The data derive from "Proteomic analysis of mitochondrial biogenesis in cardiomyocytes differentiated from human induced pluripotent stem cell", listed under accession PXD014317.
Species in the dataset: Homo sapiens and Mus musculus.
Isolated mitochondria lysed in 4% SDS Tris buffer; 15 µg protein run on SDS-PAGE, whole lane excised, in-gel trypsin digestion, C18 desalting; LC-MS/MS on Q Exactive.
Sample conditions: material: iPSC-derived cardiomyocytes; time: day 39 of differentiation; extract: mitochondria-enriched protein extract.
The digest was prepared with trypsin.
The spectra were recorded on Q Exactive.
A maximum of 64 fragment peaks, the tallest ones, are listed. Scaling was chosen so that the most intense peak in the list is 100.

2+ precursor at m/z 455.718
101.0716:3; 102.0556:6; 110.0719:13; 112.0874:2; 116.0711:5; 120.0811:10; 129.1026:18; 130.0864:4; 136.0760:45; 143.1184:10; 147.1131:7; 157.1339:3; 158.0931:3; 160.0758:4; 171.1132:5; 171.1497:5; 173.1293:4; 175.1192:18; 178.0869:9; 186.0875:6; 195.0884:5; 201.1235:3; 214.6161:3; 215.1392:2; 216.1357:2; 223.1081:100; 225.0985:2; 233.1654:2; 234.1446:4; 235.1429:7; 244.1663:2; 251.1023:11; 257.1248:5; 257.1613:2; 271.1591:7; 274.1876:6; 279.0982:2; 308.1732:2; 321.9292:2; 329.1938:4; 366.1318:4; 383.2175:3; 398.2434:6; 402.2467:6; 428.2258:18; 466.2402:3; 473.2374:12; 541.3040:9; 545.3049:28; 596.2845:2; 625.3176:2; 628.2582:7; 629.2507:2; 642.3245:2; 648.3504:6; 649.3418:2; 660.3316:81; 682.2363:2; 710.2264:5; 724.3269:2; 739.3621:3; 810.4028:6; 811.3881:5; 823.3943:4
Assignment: SYDEQLR
P(correct): 90%
Mods: none
Monoisotopic mass: 909.4192 Da
Matched intensity: 54%
Backbone bonds with an ion: 4 of 6
Measured neutral mass: 909.421 Da
Fragment matches:
223.11 a2
660.33 y5
136.08 immonium Y
545.30 y4
175.12 y1
251.10 b2
102.06 immonium E
366.13 b3
823.39 y6
101.07 immonium Q
158.09 y1-NH3
642.32 y5-H2O
279.10 int. YD
112.09 immonium R-NH3